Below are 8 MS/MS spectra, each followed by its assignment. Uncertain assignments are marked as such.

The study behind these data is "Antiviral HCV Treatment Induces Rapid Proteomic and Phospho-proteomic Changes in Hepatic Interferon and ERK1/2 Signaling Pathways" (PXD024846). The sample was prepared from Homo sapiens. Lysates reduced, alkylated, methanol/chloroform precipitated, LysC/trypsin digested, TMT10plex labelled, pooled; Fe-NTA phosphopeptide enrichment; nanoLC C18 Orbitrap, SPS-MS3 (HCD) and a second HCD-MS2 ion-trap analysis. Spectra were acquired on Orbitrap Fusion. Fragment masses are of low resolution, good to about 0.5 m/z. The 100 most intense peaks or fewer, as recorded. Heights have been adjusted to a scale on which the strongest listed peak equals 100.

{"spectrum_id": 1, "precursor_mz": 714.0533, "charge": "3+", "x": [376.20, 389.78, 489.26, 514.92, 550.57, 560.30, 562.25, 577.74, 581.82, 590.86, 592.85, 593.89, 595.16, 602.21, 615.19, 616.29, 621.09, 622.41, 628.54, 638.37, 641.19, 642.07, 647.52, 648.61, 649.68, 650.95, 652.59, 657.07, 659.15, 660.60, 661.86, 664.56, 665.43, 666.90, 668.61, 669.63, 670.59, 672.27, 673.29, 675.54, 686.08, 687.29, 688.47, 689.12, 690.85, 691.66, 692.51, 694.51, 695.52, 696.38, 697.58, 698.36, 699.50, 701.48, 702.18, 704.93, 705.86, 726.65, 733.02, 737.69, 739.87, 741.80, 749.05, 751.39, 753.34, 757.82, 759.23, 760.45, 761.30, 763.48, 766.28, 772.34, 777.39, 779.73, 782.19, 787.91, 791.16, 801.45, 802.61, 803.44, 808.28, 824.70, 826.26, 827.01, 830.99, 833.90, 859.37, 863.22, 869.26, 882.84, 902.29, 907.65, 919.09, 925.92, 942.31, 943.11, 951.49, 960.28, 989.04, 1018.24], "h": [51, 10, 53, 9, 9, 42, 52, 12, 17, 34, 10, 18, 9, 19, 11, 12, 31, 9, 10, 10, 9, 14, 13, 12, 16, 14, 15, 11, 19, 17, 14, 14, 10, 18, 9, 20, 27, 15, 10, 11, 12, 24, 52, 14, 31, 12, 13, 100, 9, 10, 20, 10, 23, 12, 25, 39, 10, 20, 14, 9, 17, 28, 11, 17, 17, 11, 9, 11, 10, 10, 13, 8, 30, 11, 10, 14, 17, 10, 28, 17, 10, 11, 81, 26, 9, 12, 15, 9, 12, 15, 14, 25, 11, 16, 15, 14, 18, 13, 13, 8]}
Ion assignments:
y1	376.20
y2	489.26
y3	560.30
y8(2+)	562.25
y9(2+)	590.86
y4	688.47
y12(2+)	772.34
b13-H3PO4(2+)	777.39
y5	801.45
b13(2+)	826.26
b5	859.37
b6	960.28
Likeliest peptide: [+229.1629]-SLS[+79.9663]DFTGPPQLQALK[+229.1629], 0.70; [+229.1629]-S[+79.9663]LSDFTGPPQLQALK[+229.1629], 0.25
Localization is not certain.
Organism: Homo sapiens

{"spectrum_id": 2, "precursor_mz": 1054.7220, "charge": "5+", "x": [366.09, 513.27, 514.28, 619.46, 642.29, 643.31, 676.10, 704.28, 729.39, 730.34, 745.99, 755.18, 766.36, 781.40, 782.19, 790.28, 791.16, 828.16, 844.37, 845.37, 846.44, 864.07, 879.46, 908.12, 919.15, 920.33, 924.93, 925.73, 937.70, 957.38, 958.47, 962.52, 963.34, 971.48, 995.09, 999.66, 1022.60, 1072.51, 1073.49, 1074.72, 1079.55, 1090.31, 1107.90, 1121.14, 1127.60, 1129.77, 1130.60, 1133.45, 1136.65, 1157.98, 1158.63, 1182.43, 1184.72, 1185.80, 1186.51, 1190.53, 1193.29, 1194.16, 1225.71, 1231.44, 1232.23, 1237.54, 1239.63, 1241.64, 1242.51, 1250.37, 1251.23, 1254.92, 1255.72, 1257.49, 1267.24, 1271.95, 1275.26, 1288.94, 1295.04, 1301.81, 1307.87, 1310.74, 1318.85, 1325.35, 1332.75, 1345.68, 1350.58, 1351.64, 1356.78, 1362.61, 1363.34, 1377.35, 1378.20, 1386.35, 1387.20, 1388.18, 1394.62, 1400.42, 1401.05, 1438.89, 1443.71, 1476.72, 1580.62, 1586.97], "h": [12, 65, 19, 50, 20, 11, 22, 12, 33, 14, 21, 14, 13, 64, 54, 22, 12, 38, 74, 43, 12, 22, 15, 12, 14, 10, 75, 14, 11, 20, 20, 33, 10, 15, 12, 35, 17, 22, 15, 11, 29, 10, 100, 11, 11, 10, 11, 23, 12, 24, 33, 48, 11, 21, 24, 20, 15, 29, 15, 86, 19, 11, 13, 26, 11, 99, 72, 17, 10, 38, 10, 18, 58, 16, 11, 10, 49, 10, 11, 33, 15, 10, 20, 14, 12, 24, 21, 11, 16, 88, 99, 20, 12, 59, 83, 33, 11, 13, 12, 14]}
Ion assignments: none
Likeliest peptide: no confident match

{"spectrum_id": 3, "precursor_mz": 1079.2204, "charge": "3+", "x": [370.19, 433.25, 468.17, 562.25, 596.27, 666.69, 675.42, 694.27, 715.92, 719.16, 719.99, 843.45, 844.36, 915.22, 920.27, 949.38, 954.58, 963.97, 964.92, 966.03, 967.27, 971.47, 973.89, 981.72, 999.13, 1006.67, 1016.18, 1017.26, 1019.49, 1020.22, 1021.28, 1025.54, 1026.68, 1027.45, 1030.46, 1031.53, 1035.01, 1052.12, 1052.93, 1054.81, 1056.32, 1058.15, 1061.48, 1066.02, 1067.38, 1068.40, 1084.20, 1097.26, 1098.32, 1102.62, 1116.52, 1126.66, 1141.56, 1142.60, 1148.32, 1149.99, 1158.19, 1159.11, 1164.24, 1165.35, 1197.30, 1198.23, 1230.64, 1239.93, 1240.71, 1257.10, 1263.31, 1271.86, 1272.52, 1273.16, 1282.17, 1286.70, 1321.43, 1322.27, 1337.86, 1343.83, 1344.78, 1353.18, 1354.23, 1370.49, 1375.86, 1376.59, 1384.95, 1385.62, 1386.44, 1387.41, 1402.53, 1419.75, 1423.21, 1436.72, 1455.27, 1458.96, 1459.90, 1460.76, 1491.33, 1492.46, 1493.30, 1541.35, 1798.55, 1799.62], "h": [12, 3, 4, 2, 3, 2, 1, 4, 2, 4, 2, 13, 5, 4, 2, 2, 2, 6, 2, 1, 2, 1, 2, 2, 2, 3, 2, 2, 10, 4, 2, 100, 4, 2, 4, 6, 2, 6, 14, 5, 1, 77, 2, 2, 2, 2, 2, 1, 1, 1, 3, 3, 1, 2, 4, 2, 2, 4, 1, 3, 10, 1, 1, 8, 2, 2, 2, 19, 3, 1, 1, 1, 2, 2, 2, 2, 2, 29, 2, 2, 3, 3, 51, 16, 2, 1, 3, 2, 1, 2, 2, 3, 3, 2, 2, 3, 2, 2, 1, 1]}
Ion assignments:
b2-H3PO4	370.19
y2	433.25
b2	468.17
y3	562.25
b4-H3PO4	596.27
b4	694.27
y6	843.45
y6 isotope	844.36
y7-NH3	954.58
y8-NH3	1025.54
y8-NH3 isotope	1026.68
b18-H3PO4(2+)	1148.32
b18(2+)	1197.30
y20(2+)	1271.86
b22-H3PO4(2+)	1353.18
y22(2+)	1384.95
Likeliest peptide: [+229.1629]-AS[+79.9663]PEPELQLRPYQM[+15.9949]EVAQPALEGK[+229.1629], 0.99
Modifications: a TMT 6/10/11-plex tag on the N-terminus, phosphorylation on S2, oxidation on M14 and a TMT 6/10/11-plex tag on K24; Organism: Homo sapiens

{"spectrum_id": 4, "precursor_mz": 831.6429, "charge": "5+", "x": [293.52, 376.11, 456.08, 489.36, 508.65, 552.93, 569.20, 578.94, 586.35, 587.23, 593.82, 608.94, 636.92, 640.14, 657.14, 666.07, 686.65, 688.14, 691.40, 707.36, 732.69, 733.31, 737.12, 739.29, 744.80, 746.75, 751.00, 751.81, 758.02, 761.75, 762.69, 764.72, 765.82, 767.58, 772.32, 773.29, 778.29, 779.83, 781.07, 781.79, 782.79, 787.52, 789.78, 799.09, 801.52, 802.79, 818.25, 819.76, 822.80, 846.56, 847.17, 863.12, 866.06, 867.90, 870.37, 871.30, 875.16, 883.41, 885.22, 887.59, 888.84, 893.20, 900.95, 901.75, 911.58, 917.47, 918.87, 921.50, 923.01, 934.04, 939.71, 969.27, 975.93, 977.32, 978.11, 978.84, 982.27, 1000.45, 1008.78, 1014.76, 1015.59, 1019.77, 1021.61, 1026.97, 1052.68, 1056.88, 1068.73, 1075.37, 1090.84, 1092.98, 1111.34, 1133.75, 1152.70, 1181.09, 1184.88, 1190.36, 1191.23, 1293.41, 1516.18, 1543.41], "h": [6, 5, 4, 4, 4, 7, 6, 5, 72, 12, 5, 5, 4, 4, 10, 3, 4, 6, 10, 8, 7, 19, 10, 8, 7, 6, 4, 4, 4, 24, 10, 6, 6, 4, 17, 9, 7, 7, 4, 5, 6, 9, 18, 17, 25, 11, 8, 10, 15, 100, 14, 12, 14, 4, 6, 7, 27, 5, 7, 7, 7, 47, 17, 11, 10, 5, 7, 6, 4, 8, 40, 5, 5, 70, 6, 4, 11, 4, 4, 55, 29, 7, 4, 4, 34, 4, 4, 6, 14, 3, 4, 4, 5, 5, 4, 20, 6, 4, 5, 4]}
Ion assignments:
y1	376.11
y2	489.36
y3	586.35
y3 isotope	587.23
b10-H3PO4(2+)	761.75
y5	772.32
y5 isotope	773.29
b4	917.47
b21(3+)	939.71
b22(3+) or y15(2+)	977.32
b5 or b23(3+)	1014.76
b25(3+)	1090.84
b18-H3PO4(2+)	1181.09
b28(3+) or b29-H3PO4(3+)	1190.36
Likeliest peptide: [+229.1629]-DSQK[+229.1629]PTS[+79.9663]PLQSAGDHLEEELDLLLNLDAPIK[+229.1629], 0.75; [+229.1629]-DSQK[+229.1629]PT[+79.9663]SPLQSAGDHLEEELDLLLNLDAPIK[+229.1629], 0.10; [+229.1629]-DSQK[+229.1629]PTSPLQS[+79.9663]AGDHLEEELDLLLNLDAPIK[+229.1629], 0.05; [+229.1629]-DS[+79.9663]QK[+229.1629]PTSPLQSAGDHLEEELDLLLNLDAPIK[+229.1629], 0.05
Localization is not certain.
Organism: Homo sapiens

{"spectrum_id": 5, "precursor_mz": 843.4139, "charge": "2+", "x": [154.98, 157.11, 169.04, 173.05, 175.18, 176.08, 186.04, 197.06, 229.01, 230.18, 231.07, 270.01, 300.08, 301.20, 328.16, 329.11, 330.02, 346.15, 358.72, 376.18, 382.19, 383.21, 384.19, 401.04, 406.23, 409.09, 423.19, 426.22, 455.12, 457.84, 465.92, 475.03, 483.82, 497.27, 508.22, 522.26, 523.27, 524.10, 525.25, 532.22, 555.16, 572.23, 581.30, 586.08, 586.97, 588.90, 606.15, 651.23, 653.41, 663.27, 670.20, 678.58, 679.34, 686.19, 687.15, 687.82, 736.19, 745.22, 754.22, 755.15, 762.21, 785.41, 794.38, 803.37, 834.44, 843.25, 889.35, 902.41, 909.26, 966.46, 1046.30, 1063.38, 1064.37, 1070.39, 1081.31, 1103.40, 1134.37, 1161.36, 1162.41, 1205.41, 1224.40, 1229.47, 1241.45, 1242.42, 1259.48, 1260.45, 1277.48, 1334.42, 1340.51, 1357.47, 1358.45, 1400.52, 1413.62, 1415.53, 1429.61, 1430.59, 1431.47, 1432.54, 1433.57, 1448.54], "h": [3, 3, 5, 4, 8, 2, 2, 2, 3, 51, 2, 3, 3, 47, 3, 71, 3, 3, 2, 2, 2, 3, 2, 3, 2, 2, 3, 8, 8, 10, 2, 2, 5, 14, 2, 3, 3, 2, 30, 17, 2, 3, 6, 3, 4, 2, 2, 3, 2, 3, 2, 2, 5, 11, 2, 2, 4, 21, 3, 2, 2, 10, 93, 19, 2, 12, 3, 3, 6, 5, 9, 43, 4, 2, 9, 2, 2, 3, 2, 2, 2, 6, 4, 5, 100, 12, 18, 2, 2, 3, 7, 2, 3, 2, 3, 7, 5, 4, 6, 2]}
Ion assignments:
y1-H2O	157.11
a1	301.20
b1	329.11
y3	401.04
b2	426.22
a3	497.27
b3	525.25
y12-H3PO4(2+)	532.22
y5	572.23
b5	679.34
y7	686.19
y7 isotope	687.15
p-H3PO4(2+)	794.38
b8-H3PO4	902.41
y10-H3PO4	909.26
y11-H3PO4	966.46
y11-H2O	1046.30
y12-H3PO4	1063.38
y12	1161.36
y13-H2O	1242.42
y14-H3PO4	1259.48
y13	1260.45
y14	1357.47
b14-H3PO4	1413.62
Likeliest peptide: [+229.1629]-VPVPGPGS[+79.9663]GGNGPER, 0.99
Modifications: a TMT 6/10/11-plex tag on the N-terminus and phosphorylation on S8; Organism: Homo sapiens

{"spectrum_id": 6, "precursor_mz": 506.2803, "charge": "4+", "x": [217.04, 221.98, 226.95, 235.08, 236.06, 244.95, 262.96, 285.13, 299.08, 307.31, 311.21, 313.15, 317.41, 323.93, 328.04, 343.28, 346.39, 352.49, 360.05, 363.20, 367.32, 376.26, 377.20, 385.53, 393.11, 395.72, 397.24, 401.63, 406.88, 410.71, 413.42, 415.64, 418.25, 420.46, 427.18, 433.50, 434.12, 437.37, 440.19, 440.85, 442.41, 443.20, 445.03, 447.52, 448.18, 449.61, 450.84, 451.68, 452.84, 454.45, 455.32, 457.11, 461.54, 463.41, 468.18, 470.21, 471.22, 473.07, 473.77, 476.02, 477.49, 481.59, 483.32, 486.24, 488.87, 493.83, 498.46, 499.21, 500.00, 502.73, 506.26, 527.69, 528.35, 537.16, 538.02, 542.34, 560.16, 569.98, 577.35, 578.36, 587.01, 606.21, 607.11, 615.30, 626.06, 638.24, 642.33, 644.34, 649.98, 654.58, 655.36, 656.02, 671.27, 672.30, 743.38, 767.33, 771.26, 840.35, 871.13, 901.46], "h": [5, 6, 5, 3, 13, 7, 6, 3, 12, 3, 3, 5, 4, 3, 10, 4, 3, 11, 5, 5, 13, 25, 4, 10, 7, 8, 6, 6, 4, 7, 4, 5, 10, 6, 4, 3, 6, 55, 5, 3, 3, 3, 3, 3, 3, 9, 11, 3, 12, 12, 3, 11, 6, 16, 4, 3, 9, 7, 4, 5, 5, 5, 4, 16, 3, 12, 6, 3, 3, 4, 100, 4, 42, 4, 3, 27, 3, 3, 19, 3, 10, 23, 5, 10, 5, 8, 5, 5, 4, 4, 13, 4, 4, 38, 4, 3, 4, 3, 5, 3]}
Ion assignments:
b1	343.28
y1	376.26
y1 isotope	377.20
y6(3+) or y7-H3PO4(3+)	418.25
y4-H3PO4(2+) or y8-H3PO4(3+)	437.37
y3(2+) or y7(3+)	450.84
b2	471.22
b8-H3PO4(2+)	477.49
b3	528.35
y6-H3PO4(2+)	577.35
b4	615.30
b5-NH3 or y8-H3PO4(2+)	655.36
b5	672.30
Likeliest peptide: [+229.1629]-LQGSGVS[+79.9663]LAS[+79.9663]K[+229.1629]K[+229.1629], 0.90; [+229.1629]-LQGS[+79.9663]GVSLAS[+79.9663]K[+229.1629]K[+229.1629], 0.05
Localization is not certain.
Modifications: a TMT 6/10/11-plex tag on the N-terminus, phosphorylation on S7, phosphorylation on S10, a TMT 6/10/11-plex tag on K11 and a TMT 6/10/11-plex tag on K12; Organism: Homo sapiens

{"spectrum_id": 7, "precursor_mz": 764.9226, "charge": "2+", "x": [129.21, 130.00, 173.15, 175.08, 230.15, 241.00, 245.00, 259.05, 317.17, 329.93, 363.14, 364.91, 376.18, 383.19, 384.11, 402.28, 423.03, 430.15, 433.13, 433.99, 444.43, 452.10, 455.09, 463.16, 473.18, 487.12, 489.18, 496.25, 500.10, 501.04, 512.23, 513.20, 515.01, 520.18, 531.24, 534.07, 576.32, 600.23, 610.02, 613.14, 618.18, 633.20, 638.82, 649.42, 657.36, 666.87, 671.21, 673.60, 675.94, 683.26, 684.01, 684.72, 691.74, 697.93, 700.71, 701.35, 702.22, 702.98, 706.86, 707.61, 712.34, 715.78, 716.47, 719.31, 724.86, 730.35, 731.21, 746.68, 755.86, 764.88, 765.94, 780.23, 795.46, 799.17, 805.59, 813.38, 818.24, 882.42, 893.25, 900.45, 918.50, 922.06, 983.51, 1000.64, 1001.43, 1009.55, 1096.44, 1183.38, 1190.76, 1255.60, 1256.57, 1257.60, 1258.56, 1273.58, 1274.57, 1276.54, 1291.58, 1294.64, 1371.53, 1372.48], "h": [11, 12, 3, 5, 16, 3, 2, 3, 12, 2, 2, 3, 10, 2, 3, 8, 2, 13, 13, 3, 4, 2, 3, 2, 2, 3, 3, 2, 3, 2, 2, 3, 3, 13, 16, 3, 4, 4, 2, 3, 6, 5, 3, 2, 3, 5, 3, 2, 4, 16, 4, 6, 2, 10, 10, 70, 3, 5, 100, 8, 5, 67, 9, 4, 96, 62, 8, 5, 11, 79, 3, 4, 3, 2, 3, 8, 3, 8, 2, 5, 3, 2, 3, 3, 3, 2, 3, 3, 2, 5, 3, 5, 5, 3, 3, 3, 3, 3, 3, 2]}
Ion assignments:
b1	317.17
y1	376.18
a2	402.28
b2	430.15
y2	433.13
y2 isotope	433.99
b3-H2O	513.20
y3	520.18
b3	531.24
b4-H2O	600.23
b4	618.18
b5-H3PO4	701.35
b5-H3PO4 isotope	702.22
y5-H2O	712.34
p-H3PO4(2+)	715.78
y5	730.35
y5 isotope	731.21
p-H2O(2+)	755.86
y6-H3PO4	813.38
y7-H3PO4	900.45
b7	1009.55
b8	1096.44
Likeliest peptide: [+229.1629]-SITST[+79.9663]PLSGK[+229.1629], 0.95
Modifications: a TMT 6/10/11-plex tag on the N-terminus, phosphorylation on T5 and a TMT 6/10/11-plex tag on K10; Organism: Homo sapiens

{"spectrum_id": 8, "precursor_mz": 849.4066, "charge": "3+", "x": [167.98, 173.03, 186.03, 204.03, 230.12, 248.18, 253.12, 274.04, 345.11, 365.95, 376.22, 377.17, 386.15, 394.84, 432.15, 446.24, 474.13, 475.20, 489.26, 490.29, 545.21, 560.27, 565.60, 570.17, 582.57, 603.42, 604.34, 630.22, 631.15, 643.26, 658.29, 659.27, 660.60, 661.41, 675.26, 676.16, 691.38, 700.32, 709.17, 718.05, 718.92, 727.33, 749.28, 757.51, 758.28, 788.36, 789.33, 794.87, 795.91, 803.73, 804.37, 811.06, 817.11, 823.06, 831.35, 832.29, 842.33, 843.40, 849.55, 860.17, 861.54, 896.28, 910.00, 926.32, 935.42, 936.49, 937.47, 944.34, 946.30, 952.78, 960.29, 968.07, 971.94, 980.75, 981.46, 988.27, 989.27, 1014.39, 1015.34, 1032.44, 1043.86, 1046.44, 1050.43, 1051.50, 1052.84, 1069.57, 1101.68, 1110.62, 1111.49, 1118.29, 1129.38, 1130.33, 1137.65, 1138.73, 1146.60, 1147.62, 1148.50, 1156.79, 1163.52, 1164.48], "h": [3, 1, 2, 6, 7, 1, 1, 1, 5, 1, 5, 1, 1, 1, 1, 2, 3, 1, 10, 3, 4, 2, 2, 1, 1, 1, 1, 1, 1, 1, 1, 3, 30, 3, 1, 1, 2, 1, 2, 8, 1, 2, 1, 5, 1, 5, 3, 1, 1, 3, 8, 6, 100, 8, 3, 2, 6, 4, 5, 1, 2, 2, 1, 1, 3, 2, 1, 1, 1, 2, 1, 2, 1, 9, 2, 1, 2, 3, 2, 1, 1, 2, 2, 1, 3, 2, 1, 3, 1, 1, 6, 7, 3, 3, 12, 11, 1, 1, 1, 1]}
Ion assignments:
b1	345.11
y1	376.22
y1 isotope	377.17
b2	474.13
b2 isotope	475.20
y2	489.26
y2 isotope	490.29
b3	545.21
y9(2+)	660.60
y4	691.38
y10(2+)	718.05
b12-H3PO4(2+)	757.51
y5	788.36
y5 isotope	789.33
y12(2+)	804.37
p-H3PO4(3+)	817.11
b13-H3PO4(2+)	831.35
b6-H3PO4	842.33
b6-H3PO4 isotope	843.40
y6	935.42
y6 isotope	936.49
b16-H3PO4(2+)	980.75
b8-H3PO4	1014.39
b8-H3PO4 isotope	1015.34
b9-H3PO4	1129.38
Likeliest peptide: [+229.1629]-DEALS[+79.9663]DGDDLRDFPSDLK[+229.1629], 0.99
Modifications: a TMT 6/10/11-plex tag on the N-terminus, phosphorylation on S5 and a TMT 6/10/11-plex tag on K18; Organism: Homo sapiens